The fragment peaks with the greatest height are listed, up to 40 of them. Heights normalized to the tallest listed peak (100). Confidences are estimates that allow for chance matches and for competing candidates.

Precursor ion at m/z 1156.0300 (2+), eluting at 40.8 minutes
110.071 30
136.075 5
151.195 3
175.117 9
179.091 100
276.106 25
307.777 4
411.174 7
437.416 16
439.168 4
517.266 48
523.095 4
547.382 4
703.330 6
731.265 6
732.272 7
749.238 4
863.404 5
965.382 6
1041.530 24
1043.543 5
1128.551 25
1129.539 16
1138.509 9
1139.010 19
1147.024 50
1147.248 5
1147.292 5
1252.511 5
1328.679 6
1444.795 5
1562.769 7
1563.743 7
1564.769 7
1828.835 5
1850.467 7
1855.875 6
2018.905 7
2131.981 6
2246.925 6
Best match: [Acetyl]-HNYYESFSLSPAAVADNVER
Certainty: 0.90
Chemical formula: C102H147N27O35; Theoretical neutral mass: 2310.0553 Da; Protein: Bifunctional arginine demethylase and lysyl-hydroxylase JMJD6 (JMJD6, Q6NYC1); Protein positions: 29-48; Organism: Homo sapiens; Neutral mass: 2310.045 Da
Fragment matches: 110.071 [imm. H], 136.075 [imm. Y], 175.117 [y1], 276.106 [b2-H2O], 439.168 [b3-H2O], 517.266 [y4], 703.330 [y6], 731.265 [b5-H2O], 965.382 [b7-H2O], 1041.530 [y10], 1128.551 [y11], 1147.024 [p-H2O^2+], 1252.511 [b10-H2O], 1328.679 [y13], 1562.769 [y15], 2131.981 [y19]

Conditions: The material is from Homo sapiens. The digestion used trypsin. Method used for fragmentation: HCD.